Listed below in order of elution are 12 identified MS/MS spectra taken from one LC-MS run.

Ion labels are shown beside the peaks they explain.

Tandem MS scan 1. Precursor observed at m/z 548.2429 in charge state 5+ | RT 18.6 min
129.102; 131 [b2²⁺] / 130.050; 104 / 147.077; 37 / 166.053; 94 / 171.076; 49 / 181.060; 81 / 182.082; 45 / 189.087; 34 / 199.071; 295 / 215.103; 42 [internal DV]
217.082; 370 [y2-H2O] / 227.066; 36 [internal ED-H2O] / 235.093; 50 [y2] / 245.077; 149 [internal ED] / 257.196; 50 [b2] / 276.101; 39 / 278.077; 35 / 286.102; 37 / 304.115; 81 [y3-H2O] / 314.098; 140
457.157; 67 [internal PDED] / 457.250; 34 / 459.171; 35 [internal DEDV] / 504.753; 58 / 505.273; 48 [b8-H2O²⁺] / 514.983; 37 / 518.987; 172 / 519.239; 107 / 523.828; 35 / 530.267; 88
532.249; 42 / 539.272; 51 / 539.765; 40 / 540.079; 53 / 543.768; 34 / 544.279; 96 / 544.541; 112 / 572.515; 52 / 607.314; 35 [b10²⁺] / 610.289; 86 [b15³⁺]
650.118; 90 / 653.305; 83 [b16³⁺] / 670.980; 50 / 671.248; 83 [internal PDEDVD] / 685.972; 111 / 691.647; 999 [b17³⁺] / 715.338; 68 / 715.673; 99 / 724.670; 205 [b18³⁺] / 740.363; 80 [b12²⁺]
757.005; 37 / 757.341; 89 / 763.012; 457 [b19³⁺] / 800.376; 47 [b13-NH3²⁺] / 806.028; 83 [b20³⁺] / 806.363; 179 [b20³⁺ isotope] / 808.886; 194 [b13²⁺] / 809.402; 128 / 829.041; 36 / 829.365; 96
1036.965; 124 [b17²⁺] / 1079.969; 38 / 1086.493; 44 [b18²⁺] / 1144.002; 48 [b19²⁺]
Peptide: KKQQQEKEDAEHHPDEDVDESES
Confidence in the match: 0.99

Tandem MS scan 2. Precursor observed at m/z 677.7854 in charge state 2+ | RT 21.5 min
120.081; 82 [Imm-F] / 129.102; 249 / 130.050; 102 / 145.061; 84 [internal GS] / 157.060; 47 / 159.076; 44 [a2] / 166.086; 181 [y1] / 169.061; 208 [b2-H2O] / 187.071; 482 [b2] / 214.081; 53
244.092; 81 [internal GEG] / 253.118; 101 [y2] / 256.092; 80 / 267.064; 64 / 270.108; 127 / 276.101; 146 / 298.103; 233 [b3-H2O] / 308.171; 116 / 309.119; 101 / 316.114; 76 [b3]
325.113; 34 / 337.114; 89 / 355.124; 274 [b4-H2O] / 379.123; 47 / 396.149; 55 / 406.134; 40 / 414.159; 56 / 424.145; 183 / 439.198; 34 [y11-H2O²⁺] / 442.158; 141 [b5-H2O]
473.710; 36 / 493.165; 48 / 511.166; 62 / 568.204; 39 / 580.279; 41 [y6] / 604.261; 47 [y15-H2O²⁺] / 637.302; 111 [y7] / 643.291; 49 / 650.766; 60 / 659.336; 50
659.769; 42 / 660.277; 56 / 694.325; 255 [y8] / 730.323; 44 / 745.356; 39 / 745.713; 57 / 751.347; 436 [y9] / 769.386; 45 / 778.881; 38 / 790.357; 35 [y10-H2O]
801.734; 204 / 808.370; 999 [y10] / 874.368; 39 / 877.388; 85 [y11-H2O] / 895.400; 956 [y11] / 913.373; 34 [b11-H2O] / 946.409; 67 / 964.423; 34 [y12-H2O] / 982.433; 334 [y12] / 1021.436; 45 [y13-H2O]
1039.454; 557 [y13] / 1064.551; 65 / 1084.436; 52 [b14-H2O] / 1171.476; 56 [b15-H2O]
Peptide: EGEGSSGGGGRGGGSF
Confidence in the match: 0.99

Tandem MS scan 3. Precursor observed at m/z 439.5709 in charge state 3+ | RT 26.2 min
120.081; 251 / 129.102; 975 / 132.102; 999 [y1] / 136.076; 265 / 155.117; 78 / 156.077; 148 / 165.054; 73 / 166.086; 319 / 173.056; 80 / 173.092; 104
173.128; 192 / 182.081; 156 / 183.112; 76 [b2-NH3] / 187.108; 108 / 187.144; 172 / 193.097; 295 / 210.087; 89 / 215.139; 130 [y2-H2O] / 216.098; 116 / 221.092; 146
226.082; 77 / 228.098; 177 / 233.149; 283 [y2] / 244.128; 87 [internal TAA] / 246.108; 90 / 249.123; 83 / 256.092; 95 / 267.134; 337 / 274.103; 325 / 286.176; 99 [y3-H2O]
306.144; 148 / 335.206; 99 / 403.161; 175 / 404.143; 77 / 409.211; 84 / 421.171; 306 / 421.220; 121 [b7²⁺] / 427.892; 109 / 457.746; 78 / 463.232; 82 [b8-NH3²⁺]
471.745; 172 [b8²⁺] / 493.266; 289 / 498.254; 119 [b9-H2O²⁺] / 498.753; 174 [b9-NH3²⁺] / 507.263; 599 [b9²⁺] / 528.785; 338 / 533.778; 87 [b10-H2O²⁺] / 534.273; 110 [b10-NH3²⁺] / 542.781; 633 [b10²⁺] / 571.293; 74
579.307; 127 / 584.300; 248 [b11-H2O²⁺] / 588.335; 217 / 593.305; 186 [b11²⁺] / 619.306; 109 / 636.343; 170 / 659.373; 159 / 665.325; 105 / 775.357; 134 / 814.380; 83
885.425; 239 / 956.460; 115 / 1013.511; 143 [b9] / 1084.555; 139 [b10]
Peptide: KAMQRPETAATL
Confidence in the match: 0.90

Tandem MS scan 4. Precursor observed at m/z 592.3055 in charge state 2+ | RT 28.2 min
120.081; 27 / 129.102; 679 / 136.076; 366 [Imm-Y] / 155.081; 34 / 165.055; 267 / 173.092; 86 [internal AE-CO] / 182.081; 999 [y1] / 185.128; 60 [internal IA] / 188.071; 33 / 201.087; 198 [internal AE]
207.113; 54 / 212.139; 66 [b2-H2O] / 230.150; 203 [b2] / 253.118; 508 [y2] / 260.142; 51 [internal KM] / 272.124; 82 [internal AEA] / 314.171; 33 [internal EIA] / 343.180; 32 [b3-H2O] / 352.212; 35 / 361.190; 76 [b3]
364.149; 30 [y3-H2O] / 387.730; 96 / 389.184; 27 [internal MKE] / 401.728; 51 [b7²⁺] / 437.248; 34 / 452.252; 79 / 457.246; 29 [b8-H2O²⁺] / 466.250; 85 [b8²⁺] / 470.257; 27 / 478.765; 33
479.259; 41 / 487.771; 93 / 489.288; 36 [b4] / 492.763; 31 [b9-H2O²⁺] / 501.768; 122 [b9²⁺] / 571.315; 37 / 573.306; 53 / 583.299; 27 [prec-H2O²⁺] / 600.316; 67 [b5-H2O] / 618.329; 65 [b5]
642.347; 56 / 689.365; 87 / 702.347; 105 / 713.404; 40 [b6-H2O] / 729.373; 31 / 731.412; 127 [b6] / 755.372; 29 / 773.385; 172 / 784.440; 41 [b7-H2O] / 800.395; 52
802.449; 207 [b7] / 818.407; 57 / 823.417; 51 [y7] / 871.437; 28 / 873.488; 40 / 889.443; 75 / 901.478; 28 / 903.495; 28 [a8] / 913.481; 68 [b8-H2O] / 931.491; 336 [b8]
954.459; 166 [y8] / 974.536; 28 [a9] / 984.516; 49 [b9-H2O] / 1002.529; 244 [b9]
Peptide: TKMKEIAEAY
Confidence in the match: 0.99

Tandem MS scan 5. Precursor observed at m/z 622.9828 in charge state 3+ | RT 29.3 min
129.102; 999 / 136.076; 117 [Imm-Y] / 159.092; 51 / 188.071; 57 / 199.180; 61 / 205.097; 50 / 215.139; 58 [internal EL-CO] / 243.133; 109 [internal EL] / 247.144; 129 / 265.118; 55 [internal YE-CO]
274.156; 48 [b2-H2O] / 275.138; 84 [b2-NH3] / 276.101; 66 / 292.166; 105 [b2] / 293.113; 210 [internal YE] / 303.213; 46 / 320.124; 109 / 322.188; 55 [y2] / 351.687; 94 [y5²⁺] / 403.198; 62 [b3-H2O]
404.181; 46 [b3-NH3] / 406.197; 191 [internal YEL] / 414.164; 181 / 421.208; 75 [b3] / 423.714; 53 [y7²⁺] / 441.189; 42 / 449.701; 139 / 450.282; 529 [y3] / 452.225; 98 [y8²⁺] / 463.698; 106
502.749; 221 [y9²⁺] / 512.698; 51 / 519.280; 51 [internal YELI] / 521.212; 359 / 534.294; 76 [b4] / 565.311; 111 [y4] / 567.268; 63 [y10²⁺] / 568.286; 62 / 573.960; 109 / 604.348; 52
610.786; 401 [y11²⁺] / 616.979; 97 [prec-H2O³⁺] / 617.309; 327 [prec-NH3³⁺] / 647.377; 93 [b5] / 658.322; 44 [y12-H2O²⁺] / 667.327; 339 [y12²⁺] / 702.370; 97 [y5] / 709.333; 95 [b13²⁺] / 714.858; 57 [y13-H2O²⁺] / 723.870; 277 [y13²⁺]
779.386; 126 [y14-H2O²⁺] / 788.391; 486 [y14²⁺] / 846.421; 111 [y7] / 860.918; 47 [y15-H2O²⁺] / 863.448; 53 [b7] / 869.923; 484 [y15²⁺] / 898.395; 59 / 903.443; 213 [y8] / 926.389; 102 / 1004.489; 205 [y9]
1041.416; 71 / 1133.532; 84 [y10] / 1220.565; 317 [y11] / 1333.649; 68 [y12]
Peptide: KYELISETGGSHDKRF
Confidence in the match: 0.99

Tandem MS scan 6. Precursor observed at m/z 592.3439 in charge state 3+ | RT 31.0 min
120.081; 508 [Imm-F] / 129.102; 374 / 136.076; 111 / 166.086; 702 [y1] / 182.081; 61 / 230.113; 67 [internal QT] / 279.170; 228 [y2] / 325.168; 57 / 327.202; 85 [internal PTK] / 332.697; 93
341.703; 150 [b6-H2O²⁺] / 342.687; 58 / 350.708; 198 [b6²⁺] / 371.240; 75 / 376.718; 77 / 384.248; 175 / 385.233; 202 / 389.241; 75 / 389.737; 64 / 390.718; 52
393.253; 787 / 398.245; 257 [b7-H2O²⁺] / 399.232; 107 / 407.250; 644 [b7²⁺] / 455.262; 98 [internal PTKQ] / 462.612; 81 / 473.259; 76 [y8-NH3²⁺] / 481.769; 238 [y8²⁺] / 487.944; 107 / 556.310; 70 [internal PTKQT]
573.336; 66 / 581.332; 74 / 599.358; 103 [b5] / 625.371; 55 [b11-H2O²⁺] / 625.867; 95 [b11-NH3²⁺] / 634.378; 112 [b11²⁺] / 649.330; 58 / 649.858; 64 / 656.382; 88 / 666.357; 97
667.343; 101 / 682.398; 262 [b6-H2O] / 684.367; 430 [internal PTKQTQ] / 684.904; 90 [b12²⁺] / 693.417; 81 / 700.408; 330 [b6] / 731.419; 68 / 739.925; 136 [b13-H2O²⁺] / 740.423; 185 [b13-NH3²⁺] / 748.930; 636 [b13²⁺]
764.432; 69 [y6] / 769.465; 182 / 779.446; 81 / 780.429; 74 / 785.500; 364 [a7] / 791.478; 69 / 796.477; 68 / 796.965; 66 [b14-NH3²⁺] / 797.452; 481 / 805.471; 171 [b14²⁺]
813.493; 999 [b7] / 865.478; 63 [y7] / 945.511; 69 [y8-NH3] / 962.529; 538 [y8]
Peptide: IKRNSTIPTKQTQIF
Confidence in the match: 0.99

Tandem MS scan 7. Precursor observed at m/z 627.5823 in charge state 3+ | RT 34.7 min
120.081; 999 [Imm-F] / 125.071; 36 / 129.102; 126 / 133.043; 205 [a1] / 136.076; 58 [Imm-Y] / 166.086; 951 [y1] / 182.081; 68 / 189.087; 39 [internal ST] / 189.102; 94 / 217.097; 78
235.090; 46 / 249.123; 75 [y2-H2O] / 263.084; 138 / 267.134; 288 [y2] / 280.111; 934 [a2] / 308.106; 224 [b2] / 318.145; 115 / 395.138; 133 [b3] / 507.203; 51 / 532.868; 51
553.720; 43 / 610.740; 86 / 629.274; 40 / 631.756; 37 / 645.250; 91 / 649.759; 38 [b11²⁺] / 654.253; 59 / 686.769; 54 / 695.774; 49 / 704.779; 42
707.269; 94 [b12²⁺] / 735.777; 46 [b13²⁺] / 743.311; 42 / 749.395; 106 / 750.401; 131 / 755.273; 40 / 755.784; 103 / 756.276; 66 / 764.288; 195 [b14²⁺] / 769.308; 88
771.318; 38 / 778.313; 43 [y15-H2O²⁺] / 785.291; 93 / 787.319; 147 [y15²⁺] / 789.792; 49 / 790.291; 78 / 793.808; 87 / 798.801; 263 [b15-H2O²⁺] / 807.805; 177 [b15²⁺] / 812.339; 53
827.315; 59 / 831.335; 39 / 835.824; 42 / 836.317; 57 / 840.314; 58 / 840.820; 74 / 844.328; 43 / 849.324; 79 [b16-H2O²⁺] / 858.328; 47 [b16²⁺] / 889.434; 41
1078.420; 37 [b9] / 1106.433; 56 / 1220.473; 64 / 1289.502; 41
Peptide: C[Carbamidomethyl]FSGMSDHRYGDGGSTF
Confidence in the match: 0.99

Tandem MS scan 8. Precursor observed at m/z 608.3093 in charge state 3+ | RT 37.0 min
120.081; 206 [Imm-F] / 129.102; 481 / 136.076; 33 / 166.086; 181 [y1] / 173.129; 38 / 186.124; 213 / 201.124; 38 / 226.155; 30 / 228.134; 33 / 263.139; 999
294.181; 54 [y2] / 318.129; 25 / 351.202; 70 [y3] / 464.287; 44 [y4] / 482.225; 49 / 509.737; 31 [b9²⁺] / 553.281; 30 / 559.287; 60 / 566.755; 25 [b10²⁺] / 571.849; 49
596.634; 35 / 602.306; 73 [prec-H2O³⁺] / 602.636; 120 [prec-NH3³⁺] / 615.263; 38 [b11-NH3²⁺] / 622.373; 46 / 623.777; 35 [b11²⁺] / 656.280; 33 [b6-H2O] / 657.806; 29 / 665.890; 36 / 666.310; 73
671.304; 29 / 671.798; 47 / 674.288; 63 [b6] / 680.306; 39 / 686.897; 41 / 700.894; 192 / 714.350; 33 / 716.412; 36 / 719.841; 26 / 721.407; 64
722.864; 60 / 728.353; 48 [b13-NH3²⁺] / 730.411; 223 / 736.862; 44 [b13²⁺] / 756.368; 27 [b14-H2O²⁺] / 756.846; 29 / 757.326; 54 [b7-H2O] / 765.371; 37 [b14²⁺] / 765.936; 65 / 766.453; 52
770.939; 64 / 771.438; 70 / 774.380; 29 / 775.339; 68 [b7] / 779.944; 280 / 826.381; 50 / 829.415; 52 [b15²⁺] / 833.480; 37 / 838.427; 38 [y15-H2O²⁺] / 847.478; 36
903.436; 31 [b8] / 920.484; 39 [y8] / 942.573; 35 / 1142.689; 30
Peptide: EGERAMTKDNNLLGKF
Confidence in the match: 0.99

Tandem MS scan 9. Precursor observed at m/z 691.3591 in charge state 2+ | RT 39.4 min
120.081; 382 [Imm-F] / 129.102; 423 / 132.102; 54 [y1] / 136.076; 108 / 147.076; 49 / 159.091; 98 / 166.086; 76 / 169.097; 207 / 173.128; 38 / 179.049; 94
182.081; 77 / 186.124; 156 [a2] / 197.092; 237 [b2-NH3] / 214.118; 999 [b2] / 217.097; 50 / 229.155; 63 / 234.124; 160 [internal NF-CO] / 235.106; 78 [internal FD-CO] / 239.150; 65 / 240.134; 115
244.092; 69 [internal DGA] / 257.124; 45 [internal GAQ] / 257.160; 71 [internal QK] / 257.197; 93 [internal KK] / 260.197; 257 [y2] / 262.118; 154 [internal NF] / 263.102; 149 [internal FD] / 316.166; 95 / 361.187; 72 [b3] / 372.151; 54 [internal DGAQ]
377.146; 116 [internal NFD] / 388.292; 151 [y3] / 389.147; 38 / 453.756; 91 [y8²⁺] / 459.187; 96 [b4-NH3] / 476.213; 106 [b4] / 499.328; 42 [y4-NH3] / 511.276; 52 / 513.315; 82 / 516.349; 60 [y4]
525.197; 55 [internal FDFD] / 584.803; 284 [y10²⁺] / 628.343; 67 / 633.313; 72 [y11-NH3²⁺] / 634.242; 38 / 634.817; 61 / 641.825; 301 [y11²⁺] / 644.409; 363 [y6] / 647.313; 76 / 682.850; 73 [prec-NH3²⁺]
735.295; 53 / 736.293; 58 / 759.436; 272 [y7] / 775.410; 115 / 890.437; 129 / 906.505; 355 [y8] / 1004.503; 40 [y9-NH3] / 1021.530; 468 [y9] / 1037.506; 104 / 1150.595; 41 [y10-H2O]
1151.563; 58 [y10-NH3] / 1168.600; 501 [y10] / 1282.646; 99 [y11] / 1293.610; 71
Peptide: VNFDFDGAQKKL
Confidence in the match: 0.99

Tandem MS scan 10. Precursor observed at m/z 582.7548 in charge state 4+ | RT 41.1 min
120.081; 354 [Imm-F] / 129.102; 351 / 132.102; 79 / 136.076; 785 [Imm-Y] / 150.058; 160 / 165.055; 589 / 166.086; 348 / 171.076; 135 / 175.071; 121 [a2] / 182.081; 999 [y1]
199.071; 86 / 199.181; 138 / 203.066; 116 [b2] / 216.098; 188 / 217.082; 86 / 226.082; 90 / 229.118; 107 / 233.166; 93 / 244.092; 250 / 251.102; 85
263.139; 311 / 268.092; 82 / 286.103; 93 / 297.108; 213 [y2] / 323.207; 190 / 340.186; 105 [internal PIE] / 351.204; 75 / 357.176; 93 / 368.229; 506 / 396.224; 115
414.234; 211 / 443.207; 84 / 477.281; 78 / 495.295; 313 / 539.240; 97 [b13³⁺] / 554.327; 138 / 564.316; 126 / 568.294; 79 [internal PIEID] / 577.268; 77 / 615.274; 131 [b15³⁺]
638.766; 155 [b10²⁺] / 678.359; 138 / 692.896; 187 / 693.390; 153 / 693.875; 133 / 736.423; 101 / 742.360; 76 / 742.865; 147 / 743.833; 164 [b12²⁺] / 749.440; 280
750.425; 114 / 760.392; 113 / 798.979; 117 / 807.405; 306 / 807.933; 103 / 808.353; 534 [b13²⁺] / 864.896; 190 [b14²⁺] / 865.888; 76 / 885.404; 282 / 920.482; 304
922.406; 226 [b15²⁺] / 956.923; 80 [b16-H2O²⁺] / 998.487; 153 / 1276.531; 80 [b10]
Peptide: DSDEKC[Carbamidomethyl]EKHFPIEIDSTDY
Confidence in the match: 0.90

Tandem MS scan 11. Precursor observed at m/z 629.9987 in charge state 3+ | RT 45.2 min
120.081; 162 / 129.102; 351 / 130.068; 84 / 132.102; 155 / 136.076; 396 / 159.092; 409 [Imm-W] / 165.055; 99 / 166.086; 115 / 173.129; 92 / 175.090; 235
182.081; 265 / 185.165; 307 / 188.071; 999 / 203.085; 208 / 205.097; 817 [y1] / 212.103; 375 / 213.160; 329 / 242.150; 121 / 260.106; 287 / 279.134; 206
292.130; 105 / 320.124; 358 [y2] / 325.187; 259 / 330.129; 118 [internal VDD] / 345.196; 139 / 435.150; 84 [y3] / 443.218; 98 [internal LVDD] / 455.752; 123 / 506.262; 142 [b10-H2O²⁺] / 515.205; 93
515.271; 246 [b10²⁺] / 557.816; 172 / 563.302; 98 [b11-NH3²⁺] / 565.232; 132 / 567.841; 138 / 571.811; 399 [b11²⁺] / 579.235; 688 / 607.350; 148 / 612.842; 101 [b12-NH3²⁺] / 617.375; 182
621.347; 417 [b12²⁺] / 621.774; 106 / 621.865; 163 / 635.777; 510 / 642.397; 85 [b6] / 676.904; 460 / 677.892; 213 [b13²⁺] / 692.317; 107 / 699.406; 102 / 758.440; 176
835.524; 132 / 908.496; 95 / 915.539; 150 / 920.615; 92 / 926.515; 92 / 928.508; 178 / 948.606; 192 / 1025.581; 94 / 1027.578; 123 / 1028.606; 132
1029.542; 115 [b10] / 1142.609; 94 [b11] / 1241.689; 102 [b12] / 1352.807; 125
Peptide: ASKKVQSDGQIVLVDDW
Confidence in the match: 0.99

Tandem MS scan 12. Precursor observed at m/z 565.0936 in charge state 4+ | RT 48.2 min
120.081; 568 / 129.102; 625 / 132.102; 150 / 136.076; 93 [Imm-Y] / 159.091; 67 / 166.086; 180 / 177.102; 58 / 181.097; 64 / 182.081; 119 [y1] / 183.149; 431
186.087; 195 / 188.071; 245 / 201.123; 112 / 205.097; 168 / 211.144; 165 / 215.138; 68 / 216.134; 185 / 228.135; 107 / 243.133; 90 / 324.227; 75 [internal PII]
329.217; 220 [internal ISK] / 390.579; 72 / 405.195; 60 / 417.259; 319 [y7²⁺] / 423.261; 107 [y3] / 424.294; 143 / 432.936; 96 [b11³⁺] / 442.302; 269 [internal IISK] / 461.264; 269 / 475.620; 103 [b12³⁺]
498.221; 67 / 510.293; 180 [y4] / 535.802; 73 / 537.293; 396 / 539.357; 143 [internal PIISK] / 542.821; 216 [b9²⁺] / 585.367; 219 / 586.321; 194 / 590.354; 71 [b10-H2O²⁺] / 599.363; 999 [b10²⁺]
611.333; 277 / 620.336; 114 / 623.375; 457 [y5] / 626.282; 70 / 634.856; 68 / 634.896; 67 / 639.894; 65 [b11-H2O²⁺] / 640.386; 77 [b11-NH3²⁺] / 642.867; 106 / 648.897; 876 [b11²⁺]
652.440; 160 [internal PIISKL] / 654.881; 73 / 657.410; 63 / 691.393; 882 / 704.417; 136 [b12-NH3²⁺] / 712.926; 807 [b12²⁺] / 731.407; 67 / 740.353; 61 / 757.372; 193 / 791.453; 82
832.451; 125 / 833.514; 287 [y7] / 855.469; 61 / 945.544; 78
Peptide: KAKKKELEEIVQPIISKLY
Confidence in the match: 0.90

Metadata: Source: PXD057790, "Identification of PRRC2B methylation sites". The sample derives from Homo sapiens. The study asks whether arginines in the RG-rich regions of the human RNA-binding protein PRRC2B are methylated. HA-tagged PRRC2B was immunoprecipitated from transfected HEK 293T cells, digested with chymotrypsin and analysed by LC-MS/MS to map methylated arginines. Conditions of this sample: strain: HEK 293T; extract: chymotrypsin digest. Proteins were digested with chymotrypsin. Spectra from Q Exactive, fragmentation method HCD.